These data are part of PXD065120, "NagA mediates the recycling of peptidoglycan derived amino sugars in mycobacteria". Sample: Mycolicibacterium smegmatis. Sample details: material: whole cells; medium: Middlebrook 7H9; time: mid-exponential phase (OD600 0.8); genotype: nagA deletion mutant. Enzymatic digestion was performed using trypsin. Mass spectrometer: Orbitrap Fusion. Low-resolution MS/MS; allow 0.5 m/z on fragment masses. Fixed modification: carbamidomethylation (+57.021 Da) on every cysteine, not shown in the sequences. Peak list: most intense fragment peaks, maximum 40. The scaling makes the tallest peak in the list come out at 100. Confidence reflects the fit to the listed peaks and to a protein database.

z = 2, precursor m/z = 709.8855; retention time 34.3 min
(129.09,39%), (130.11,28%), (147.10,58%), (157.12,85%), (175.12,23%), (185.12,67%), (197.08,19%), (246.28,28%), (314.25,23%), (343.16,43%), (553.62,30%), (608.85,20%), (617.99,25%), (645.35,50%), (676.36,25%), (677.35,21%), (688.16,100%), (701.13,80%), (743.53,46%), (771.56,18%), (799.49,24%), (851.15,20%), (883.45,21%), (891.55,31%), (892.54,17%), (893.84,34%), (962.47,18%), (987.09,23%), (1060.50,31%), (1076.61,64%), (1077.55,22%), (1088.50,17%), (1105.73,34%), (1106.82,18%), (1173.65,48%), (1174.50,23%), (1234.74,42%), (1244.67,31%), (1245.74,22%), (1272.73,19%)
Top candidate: LAETLDRYPNVK
Probability correct: 99%
Modified residues: none
Chemical formula: C63H103N17O20
Monoisotopic mass: 1417.7565 Da
Precursor mass error: -0.1 ppm
Bond coverage: 7 of 11
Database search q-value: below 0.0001
Organism: Mycolicibacterium smegmatis
Observed mass: 1417.756 Da
Order not shown by the fragments: L1-A2, T4-L5, D6-R7, P9-N10
Explained peaks: {"y1": 147.10, "y2": 246.28, "y7": 891.55, "y9": 1105.73, "y9(2+)": 553.62, "y10": 1234.74, "y10(2+)": 617.99, "b2": 185.12, "b3": 314.25, "b7": 799.49, "b8": 962.47, "b10": 1173.65, "b11": 1272.73, "y1-H2O": 129.09, "y10-H2O(2+)": 608.85, "a2": 157.12, "p-H2O(2+)": 701.13, "y7 M+1": 892.54, "y9 M+1": 1106.82, "b10 M+1": 1174.50}